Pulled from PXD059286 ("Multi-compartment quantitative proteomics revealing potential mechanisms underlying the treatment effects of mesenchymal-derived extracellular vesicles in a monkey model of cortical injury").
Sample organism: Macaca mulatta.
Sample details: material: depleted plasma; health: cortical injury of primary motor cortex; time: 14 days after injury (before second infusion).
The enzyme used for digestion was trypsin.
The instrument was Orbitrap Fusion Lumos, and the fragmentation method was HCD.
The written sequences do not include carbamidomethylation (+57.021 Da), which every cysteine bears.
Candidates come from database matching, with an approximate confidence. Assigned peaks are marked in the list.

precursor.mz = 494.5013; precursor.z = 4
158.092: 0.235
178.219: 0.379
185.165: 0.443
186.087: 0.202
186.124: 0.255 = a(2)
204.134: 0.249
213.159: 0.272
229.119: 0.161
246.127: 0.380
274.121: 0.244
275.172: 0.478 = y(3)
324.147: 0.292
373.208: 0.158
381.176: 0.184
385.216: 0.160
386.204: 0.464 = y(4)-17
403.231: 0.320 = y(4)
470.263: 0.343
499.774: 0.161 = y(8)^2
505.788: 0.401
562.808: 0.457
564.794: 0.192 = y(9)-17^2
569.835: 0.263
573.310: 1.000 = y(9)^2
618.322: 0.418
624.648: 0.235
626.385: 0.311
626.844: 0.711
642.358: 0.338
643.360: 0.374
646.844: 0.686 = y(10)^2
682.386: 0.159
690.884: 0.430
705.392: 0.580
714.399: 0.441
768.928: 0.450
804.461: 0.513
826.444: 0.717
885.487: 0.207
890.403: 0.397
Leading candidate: NVHSGSTFFRYYLQGAK
Conf.: 90%
Modifications: none
Formula: C91H131N25O25
Theoretical neutral mass: 1973.9748 Da
Explained intensity: 24%
Cleavages seen: 5 of 16
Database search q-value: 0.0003
Measured neutral mass: 1973.976 Da